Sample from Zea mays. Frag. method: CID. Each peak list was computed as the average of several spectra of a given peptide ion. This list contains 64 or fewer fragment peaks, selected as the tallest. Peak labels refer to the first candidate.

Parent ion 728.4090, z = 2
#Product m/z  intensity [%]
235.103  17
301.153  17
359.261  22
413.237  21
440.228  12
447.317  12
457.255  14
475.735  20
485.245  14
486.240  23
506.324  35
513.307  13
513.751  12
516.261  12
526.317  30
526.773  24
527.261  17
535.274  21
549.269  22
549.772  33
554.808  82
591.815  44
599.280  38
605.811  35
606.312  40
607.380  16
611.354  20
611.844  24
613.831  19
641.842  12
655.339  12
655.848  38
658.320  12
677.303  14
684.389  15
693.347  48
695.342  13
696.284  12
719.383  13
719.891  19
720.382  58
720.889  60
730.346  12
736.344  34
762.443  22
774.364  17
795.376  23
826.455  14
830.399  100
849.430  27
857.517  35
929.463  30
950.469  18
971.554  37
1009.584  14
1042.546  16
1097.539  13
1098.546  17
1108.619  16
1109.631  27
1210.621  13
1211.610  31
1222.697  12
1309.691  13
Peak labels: 359.261 -> y3 +LVK, 506.324 -> y4 +F, 607.380 -> y5 +T, 857.517 -> y7 +HL, 971.554 -> y8 +N, 1108.619 -> y9 +H, 554.808 -> y9(2+), 611.354 -> y10(2+) +I, 235.103 -> b2 +SF, 485.245 -> b4 +IH, 599.280 -> b5 +N, 736.344 -> b6 +H, 849.430 -> b7 +L, 950.469 -> b8 +T, 475.735 -> b8(2+), 1097.539 -> b9 +F, 549.269 -> b9(2+), 1210.621 -> b10 +L, 605.811 -> b10(2+), 1309.691 -> b11 +V, 655.339 -> b11(2+), 457.255 -> a4, 719.383 -> precursor-H2O(2+), 719.891 -> precursor-NH3(2+), 606.312 -> b10(2+) 13C, 1098.546 -> b9 13C
Assignment: SFIHNHLTFLVK, very high, 99%
Molecular formula: C70H106N18O16